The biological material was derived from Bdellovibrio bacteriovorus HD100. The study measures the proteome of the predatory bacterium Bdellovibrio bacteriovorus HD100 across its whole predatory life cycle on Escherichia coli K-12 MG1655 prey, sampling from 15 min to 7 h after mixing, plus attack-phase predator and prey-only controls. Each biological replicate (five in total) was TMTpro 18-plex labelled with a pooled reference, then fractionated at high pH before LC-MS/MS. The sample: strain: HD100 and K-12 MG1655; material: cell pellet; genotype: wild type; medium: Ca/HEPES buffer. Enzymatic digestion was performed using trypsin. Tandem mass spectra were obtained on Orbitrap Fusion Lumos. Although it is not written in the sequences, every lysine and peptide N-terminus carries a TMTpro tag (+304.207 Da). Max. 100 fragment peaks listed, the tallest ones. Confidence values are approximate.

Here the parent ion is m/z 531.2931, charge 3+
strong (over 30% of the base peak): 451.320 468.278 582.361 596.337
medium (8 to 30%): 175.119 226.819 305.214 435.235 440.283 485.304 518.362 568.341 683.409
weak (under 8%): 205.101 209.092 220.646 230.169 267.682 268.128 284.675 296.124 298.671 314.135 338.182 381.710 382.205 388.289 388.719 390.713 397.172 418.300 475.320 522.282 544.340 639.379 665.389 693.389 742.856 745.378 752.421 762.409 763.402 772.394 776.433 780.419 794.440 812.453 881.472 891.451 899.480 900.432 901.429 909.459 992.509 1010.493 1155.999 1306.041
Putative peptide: YQPSETMK (confidence 99%)
Formula: C58[13C]14H116N12[15N]4O21S
Precursor error: +0.1 ppm
Protein: Peptidoglycan glycosyltransferase RodA (rodA, Q6MKD8)
Residues: 115-122
Protein's organism: Bdellovibrio bacteriovorus
Measured neutral mass: 1590.857 Da
Stretches of unproven order: none
Assignments:
451.320,y1
582.361,y2
683.409,y3
812.453,y4
899.480,y5
468.278,b1
596.337,b2
693.389,b3
780.419,b4
909.459,b5
794.440,y4-H2O
881.472,y5-H2O
762.409,b4-H2O
763.402,b4-NH3
891.451,b5-H2O
992.509,b6-H2O
440.283,a1
568.341,a2
665.389,a3
296.124,internal PSE-H2O
314.135,internal PSE
305.214,tag ion